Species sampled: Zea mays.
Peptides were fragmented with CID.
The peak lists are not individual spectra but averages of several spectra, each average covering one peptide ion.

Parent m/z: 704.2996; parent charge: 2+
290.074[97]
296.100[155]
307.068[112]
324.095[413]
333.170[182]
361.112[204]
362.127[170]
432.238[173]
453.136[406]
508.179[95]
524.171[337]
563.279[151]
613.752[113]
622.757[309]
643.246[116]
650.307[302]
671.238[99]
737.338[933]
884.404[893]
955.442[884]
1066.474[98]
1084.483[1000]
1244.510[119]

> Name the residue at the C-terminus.
K, that is, lysine.

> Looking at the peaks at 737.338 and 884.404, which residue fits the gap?
The peaks are 147.066 apart, matching phenylalanine (F) with residue mass 147.068.

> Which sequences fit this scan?
YC(cam)EAFSSMVEGK 99%

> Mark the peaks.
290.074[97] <internal-C(cam)E>
296.100[155] <a2>
307.068[112] <unknown>
324.095[413] <b2>
333.170[182] <y3>
361.112[204] <internal-C(cam)EA>
362.127[170] <unknown>
432.238[173] <y4>
453.136[406] <b3>
508.179[95] <internal-C(cam)EAF>
524.171[337] <b4>
563.279[151] <y5>
613.752[113] <y11-H2O++>
622.757[309] <y11++>
643.246[116] <a5>
650.307[302] <y6>
671.238[99] <b5>
737.338[933] <y7>
884.404[893] <y8>
955.442[884] <y9>
1066.474[98] <y10-H2O>
1084.483[1000] <y10>
1244.510[119] <y11>

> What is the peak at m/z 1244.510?
The peak at m/z 1244.510 belongs to y11, i.e. the last 11 residues (CEAFSSMVEGK), charge 1+.

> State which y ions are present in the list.
y3, y4, y5, y6, y7, y8, y9, y10 and y11.

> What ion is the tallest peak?
The signal at m/z 1084.483 corresponds to y10, namely the last 10 residues (EAFSSMVEGK), charge 1+.

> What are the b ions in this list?
b2, b3, b4 and b5.